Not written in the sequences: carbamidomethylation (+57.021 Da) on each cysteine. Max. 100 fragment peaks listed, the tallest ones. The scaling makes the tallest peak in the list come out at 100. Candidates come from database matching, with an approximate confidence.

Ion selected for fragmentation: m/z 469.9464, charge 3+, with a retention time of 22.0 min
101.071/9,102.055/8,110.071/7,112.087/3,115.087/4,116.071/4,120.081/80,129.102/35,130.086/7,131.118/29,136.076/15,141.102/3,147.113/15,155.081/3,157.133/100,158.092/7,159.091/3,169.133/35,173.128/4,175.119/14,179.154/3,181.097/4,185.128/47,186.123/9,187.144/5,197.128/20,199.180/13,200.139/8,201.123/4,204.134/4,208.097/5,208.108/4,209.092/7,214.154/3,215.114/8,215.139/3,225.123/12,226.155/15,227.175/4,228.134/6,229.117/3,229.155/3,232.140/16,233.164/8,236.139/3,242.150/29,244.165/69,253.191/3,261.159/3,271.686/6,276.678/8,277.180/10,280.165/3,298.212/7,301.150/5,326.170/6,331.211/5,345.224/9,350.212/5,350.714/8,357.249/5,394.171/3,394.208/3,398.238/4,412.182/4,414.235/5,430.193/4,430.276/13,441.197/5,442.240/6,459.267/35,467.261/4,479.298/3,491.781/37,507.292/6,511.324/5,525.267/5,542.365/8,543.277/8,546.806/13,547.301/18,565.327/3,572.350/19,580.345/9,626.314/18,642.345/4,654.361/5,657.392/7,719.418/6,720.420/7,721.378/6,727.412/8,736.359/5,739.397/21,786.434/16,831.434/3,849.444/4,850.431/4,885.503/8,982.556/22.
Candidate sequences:
1. ALIQPVEDGKIPK 0.99
PTMs: none | Elemental formula: C64H110N16O19 | Error: +2.9 ppm | Bond coverage: 10 of 12 | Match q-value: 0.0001 | Protein match: Basal-body rod modification protein FlgD (flgD, C7GBV5) | Protein positions: 2-14 | Species: Roseburia intestinalis | Neutral mass: 1406.817 Da
Labelled peaks: Q immonium (101.071), E immonium (102.055), y1-H2O (129.102), y1-NH3 (130.086), y1 (147.113), a2 (157.133), b2 (185.128), y2-H2O (226.155), y2 (244.165), y5++ (271.686), b3 (298.212), internal DGK (301.150), internal PVE (326.170), y3 (357.249), internal DGKI (414.235), internal EDGK (430.193), internal PVED (441.197), y9++ (491.781), y5 (542.365), y10-H2O++ (546.806), y10-NH3++ (547.301), internal PVEDGK (626.314), y6 (657.392), y7 (786.434), y8 (885.503), y9 (982.556)

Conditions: The sample under study is from Roseburia intestinalis L1-82. Recorded for this sample: strain: L1-82; genome: PRJNA30005; medium: YCFA with 0.5% glucose; time: mid-exponential phase. enzyme=trypsin. Precursors were fragmented using HCD; instrument: Q Exactive.